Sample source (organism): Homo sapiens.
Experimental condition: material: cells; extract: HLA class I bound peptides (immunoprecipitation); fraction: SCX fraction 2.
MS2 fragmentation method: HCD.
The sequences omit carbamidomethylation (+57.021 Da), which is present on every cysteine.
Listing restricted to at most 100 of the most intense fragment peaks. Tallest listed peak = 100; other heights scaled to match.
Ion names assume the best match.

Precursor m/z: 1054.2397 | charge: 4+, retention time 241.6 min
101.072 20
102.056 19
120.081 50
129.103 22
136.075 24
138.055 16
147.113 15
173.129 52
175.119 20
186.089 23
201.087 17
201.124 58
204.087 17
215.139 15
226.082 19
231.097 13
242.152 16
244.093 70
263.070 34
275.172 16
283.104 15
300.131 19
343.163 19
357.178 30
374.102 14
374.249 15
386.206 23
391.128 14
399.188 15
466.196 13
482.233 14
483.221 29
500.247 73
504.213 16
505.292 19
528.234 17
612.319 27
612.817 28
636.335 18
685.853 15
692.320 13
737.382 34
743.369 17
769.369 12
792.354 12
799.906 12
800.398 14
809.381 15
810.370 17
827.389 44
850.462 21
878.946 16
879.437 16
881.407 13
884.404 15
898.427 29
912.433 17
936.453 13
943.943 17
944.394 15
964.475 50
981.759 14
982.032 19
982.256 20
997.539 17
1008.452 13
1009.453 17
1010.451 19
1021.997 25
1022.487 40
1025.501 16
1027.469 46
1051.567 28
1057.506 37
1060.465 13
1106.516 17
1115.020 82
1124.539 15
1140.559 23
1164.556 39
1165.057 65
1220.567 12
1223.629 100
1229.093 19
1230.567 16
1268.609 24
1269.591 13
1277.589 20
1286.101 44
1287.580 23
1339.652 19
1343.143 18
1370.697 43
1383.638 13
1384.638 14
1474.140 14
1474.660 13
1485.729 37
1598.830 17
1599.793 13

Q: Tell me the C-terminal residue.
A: The residue is lysine (K).

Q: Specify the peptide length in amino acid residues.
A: Residues: 38.

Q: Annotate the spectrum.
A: y1 +K = 147.11 | y3 +AR = 374.25 | y4 +M = 505.29 | y5 +M = 636.34 | y6 +T = 737.38 | y7 +L = 850.46 | y8 +F = 997.54 | y10 +PE = 1223.63 | y10^2 = 612.32 | y11 +F = 1370.70 | y11^2 = 685.85 | y12 +D = 1485.73 | y12^2 = 743.37 | y13 +I = 1598.83 | y13^2 = 799.91 | y15^2 +GT = 878.95 | y17^2 +GN = 964.48 | y18^2 +D = 1022.00 | y19^2 +A = 1057.51 | y20^2 +D = 1115.02 | y21^2 +V = 1164.56 | y22^2 +E = 1229.09 | y23^2 +N = 1286.10 | b2 +SL = 201.12 | b4 +GQ = 386.21 | b5 +N = 500.25 | b8 +PTE = 827.39 | b9 +A = 898.43 | b10 +E = 1027.47 | b11 +L = 1140.56 | b12 +Q = 1268.61 | b13 +D = 1383.64 | y1-18 = 129.10 | y20-17^2 = 1106.52 | y22-17^2 = 1220.57 | y23-17^2 = 1277.59 | b5-18 = 482.23 | b5-17 = 483.22 | b8-18 = 809.38 | b8-17 = 810.37 | b9-17 = 881.41 | b10-18 = 1009.45 | b10-17 = 1010.45 | a2 = 173.13 | int(GQ) = 186.09 | int(EA) = 201.09 | int(TI) = 215.14 | int(TE) = 231.10 | int(LQ) = 242.15 | int(QD) = 244.09 | int(DM[Oxidation]) = 263.07 | int(GQN) = 300.13 | int(NEV) = 343.16 | int(LQD) = 357.18 | int(QDM[Oxidation]) = 391.13 | int(PTEA) = 399.19 | int(LQDM[Oxidation]) = 504.21 | int(PTEAE) = 528.23 | imm Q = 101.07 | imm E = 102.06 | imm F = 120.08 | y10^2 13C = 612.82 | y21^2 13C = 1165.06 | b13 13C = 1384.64

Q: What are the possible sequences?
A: SLGQNPTEAELQDM[Oxidation]INEVDADGNGTIDFPEFLTMMARK [almost certain, 99%]

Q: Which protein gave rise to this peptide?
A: Calmodulin-1 (CALM1, P0DP23), residues 39 to 76; the same sequence is also encoded elsewhere (other genes: 2).

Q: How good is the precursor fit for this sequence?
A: theoretical_mz=1054.2395; error=+0.2 ppm.

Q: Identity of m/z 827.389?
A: m/z: 827.389 | Ion: b8 | Description: the first 8 residues (SLGQNPTE), charge 1+